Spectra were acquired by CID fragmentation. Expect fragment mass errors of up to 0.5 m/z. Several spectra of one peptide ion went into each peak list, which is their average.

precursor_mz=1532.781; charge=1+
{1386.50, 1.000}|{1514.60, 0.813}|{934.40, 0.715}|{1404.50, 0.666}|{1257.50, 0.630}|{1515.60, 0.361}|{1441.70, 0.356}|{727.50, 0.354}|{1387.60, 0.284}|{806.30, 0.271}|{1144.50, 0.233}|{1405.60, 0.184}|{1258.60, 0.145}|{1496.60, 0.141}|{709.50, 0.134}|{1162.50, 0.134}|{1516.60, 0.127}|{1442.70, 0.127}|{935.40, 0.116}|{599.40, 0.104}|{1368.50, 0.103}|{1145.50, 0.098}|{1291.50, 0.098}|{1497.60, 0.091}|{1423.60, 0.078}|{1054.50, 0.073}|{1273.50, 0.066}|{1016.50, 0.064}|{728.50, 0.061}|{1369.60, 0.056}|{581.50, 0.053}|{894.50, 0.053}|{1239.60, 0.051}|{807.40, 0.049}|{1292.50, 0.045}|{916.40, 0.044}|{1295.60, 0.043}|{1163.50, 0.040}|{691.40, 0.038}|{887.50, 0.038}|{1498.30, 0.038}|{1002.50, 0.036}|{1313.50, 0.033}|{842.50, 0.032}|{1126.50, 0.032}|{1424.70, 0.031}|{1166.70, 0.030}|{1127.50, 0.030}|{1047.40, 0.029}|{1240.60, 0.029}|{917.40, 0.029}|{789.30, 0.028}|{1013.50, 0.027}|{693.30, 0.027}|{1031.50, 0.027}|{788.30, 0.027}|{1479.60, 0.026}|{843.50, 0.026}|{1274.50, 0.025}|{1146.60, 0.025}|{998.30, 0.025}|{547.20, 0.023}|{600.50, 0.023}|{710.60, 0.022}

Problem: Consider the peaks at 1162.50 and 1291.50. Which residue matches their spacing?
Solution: A gap of 129.00 fits glutamate (E), residue mass 129.04.

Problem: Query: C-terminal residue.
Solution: The residue is lysine (K).

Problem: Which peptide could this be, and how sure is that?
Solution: LKEC(+57.02)C(+57.02)DKPLLEK
Probability correct: 99%

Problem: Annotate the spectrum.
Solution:
599.40: y5
600.50: y5 M+1
709.50: y6-H2O
710.60: y6-H2O M+1
727.50: y6
728.50: y6 M+1
788.30: b6-H2O
806.30: b6
807.40: b6 M+1
916.40: b7-H2O
917.40: b7-H2O M+1
934.40: b7
935.40: b7 M+1
1126.50: b9-H2O
1144.50: b9 or y9-H2O
1162.50: y9
1163.50: y9 M+1
1239.60: b10-H2O
1240.60: b10-H2O M+1
1257.50: b10
1258.60: b10 M+1
1291.50: y10
1292.50: y10 M+1
1368.50: b11-H2O
1369.60: b11-H2O M+1
1386.50: b11
1387.60: b11 M+1
1514.60: precursor-H2O

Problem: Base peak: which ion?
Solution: m/z 1386.50: b11, the first 11 residues (LKECCDKPLLE), charge 1+.

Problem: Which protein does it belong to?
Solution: Albumin (ALB, P02769), residues 298 to 309.